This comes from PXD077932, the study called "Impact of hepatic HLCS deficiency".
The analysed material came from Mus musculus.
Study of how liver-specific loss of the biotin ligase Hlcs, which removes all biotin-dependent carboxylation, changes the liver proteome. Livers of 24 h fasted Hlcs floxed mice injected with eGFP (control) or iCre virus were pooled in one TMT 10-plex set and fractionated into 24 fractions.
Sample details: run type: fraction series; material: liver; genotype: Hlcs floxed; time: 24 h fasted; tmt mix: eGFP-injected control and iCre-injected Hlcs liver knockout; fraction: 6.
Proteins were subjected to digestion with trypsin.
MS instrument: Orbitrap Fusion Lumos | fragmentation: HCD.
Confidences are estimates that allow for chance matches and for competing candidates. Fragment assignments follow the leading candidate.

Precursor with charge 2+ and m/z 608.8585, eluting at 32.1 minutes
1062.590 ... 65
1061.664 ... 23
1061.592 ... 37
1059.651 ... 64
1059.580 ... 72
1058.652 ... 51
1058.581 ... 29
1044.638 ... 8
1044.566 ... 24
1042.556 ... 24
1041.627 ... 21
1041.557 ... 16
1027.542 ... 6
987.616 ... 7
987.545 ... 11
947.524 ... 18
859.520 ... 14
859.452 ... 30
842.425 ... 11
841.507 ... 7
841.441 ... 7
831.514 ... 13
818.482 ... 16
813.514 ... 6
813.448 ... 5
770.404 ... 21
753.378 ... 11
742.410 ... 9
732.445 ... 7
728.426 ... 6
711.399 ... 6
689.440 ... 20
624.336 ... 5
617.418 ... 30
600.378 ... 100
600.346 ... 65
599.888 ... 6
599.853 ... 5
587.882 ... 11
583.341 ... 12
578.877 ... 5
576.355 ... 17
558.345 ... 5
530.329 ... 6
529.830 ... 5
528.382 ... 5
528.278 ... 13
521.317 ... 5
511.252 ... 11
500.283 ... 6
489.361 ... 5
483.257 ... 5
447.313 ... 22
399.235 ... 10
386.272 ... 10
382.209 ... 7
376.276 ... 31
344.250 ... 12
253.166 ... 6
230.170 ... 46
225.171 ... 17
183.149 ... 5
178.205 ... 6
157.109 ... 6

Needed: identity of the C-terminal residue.
Residue: lysine (K).

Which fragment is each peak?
{"230.17": "intact tag", "253.17": "b2-17", "376.28": "y1", "382.21": "b3-17", "399.24": "b3", "447.31": "y2", "500.28": "a4", "511.25": "b4-17", "528.28": "b4", "558.35": "y3-18", "576.36": "y3", "599.85": "prec-18^2+", "600.35": "prec-17^2+", "624.34": "b5-17", "689.44": "y4", "742.41": "a6", "753.38": "b6-17", "770.40": "b6", "813.45": "a7", "818.48": "y5", "841.44": "b7", "947.52": "y6"}

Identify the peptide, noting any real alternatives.
1. RLEELEAK(tmt) (confidence 99%)

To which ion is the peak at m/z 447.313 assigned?
m/z 447.313 is identified as y2, representing the last 2 residues (AK), charge 1+.

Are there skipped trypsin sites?
1, C-terminal to R1.

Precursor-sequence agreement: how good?
Referenced to the computed m/z of 608.8586, the error is -0.1 ppm.